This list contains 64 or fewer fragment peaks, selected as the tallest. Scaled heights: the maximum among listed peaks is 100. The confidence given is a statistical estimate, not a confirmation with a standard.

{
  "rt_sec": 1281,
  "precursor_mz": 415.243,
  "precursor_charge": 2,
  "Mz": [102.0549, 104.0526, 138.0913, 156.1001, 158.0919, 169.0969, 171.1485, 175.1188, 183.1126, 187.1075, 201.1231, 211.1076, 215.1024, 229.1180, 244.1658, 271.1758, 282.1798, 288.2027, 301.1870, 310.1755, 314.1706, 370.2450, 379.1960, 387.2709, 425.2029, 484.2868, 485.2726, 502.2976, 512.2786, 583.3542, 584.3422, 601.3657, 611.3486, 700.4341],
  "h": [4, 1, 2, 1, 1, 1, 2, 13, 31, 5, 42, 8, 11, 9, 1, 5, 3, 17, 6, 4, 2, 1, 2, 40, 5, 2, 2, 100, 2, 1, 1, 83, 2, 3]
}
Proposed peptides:
1) EVVDVLR | secure, 99%
PTMs: none
Molecular formula: C36H64N10O12
Matched intensity: 88%
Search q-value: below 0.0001
From protein: 2-amino-3-ketobutyrate coenzyme A ligase (kbl, B2ULD3)
Taxon: Akkermansia muciniphila
Observed mass: 828.471 Da
Order not shown by the fragments: none
Marked peaks: 102.05 [a1+], 158.09 [y1-NH3+], 175.12 [y1+], 187.11 [internal-VD-CO], 201.12 [a2+], 211.11 [b2-H2O+], 215.10 [internal-VD], 229.12 [b2+], 271.18 [y2-NH3+], 288.20 [y2+], 301.19 [y5++], 310.18 [b3-H2O+], 314.17 [internal-VVD], 370.25 [y3-NH3+], 387.27 [y3+], 425.20 [b4-H2O+], 484.29 [y4-H2O+], 485.27 [y4-NH3+], 502.30 [y4+], 583.35 [y5-H2O+], 584.34 [y5-NH3+], 601.37 [y5+], 700.43 [y6+]

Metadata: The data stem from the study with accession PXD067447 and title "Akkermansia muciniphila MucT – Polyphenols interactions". The sample is from Akkermansia muciniphila ATCC BAA-835. Proteolysis: trypsin. Spectra from Orbitrap Exploris 480, fragmentation method HCD.